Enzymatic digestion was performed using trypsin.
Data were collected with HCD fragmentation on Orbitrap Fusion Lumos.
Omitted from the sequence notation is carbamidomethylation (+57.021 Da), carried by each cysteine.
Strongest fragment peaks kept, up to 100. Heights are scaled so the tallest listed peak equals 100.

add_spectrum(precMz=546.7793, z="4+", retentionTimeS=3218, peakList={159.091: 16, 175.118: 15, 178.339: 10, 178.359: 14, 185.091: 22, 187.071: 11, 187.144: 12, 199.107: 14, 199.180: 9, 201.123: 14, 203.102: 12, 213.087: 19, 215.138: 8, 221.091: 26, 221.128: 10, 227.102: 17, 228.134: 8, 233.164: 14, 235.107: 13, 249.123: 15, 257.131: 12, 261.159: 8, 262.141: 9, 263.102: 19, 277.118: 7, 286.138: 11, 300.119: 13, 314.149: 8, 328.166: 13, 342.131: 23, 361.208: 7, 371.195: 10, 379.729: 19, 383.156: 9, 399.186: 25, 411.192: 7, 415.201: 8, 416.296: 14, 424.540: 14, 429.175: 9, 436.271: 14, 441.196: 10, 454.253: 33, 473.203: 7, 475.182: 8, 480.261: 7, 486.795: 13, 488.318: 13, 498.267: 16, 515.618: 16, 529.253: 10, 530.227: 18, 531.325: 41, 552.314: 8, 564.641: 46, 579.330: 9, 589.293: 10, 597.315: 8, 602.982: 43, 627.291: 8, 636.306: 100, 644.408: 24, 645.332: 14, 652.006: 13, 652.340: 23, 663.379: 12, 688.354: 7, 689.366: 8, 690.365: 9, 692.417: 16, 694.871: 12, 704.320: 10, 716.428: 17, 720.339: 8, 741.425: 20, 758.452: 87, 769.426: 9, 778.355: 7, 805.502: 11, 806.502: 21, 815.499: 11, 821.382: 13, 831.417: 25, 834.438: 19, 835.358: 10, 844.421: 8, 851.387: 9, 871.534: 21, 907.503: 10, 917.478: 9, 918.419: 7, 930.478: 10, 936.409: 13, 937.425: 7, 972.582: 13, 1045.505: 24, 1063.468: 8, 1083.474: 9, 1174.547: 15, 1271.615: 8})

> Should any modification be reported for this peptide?
The answer is no.

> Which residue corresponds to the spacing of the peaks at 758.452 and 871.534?
Between the peaks lies a gap of 113.082, matching leucine or isoleucine (L/I), for which the residue mass is 113.084.

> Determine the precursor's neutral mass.
It comes to 2183.088 Da, via (m/z − 1.00728) × 4.

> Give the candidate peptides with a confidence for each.
ETFDFRPGMMTINLDLKR
Certainty: 99%

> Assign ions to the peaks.
- y6, 758.45
- y14 3+, 564.64
- y15 3+, 602.98
- y4, 531.33
- y5, 644.41
- y16 3+ isotope, 652.34
- y7, 871.53
- y6-NH3, 741.43
- y6 2+, 379.73
- b2-H2O, 213.09
- y13 3+, 515.62
- y1, 175.12
- y3, 416.30
- y7 2+, 436.27
- y8 2+, 486.80
- y8, 972.58
- y16 3+, 652.01
- a2, 203.10
- y12 2+, 694.87
- y9 2+, 552.31
- b9-H2O, 1063.47
- b4-H2O, 475.18
- b6-H2O, 778.36

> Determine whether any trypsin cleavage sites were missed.
The number of missed sites is 1: after K17.